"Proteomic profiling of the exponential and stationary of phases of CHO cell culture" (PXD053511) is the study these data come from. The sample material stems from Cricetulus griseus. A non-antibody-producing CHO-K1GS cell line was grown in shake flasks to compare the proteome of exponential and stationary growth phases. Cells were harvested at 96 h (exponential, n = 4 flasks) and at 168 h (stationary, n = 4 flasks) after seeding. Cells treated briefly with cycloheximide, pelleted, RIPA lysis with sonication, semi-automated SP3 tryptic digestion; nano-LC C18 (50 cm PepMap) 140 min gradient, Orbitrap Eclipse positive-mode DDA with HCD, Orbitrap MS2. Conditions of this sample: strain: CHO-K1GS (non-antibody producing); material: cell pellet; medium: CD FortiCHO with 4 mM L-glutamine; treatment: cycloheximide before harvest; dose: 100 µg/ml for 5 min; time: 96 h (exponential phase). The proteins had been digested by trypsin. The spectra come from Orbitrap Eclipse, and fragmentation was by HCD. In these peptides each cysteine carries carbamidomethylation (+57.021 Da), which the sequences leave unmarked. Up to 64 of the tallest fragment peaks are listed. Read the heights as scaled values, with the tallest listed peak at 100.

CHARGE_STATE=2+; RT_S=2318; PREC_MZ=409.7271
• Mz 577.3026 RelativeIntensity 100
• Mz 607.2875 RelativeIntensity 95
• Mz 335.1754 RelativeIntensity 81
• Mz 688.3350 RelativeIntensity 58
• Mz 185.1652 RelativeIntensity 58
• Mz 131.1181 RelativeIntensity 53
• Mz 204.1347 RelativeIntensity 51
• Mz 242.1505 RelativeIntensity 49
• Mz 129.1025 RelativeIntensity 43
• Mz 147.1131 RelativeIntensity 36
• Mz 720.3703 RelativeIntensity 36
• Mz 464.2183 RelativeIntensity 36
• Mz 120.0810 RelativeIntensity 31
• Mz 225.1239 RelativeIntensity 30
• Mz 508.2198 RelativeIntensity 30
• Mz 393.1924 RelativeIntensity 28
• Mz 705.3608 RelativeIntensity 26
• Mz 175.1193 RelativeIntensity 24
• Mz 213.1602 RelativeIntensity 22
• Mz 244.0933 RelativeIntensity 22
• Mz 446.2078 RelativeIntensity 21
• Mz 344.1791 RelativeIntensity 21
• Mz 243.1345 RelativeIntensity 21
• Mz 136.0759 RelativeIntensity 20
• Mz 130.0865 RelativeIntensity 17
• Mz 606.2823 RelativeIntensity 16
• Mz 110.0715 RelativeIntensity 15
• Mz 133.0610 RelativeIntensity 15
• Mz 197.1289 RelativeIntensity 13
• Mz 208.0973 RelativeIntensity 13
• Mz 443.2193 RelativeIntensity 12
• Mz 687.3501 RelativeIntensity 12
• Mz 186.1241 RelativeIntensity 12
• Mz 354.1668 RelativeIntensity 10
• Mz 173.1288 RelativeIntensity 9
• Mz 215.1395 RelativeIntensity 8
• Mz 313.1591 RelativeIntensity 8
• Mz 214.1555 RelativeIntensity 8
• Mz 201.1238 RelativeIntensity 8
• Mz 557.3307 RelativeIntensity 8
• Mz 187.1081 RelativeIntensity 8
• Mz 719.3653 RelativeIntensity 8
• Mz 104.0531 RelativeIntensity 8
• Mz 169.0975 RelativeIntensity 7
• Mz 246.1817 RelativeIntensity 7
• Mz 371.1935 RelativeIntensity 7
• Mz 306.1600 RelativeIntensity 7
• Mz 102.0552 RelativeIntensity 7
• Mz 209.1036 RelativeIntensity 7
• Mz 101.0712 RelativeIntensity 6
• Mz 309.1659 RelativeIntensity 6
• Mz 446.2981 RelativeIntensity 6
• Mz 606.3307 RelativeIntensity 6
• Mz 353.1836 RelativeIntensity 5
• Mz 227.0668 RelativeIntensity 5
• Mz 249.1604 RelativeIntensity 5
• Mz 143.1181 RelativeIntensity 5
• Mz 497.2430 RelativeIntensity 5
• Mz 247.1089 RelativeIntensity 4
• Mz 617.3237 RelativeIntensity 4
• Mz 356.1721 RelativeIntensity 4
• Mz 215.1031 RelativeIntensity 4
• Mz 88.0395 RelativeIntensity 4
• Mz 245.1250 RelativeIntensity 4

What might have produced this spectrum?
LQIEMGK
Chance of being right: 99%

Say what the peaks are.
Imm-Q (101.0712); Imm-E (102.0552); Imm-M (104.0531); y1-H2O (129.1025); y1-NH3 (130.0865); y1 (147.1131); y2-H2O (186.1241); y2-NH3 (187.1081); y2 (204.1347); a2 (214.1555); internal IE-CO (215.1395); b2-NH3 (225.1239); b2 (242.1505); internal IE (243.1345); y3 (335.1754); y6-H2O^2 (344.1791); y6^2 (353.1836); internal QIE (371.1935); y4-H2O (446.2078); y4 (464.2183); y5 (577.3026); y6-H2O (687.3501); y6-NH3 (688.3350); y6 (705.3608)
Probable co-eluting peptide: VLVDMSR, 2+, precursor 410.22. Ions: y1 (175.1193); b2 (213.1602); y3 (393.1924); y4 (508.2198); y5 (607.2875); y6 (720.3703)